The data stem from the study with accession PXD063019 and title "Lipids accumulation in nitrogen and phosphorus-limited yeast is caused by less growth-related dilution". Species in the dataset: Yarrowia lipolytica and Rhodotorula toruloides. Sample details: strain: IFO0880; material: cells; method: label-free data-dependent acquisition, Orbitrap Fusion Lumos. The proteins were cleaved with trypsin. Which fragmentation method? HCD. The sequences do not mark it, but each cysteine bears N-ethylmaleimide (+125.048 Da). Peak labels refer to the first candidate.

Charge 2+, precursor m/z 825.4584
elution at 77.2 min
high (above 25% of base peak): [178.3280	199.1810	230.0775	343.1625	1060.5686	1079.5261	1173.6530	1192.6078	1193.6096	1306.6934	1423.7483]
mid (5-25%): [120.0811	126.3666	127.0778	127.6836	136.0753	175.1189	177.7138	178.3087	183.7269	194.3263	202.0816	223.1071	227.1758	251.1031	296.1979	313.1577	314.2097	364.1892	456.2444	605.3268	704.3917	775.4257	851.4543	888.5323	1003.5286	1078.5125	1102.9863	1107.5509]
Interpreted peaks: 1060.5686 [y11], 1173.6530 [y12], 1423.7483 [y14], 199.1810 [a2], 136.0753 [imm(Y)], 775.4257 [y8], 704.3917 [y7], 296.1979 [b3-H2O], 605.3268 [y6], 227.1758 [b2], 1003.5286 [y10], 364.1892 [int(LSY)], 314.2097 [b3], 888.5323 [y9]
First choice: LLSYLGDLAVNGSSIK
Conf.: 99%
Chemical formula: C74H124N18O24
Calculated monoisotopic mass: 1648.9036 Da
Precursor error: -0.8 ppm
Bonds covered: 9 of 15
Observed mass: 1648.902 Da
Stretches of unproven order: N11-K16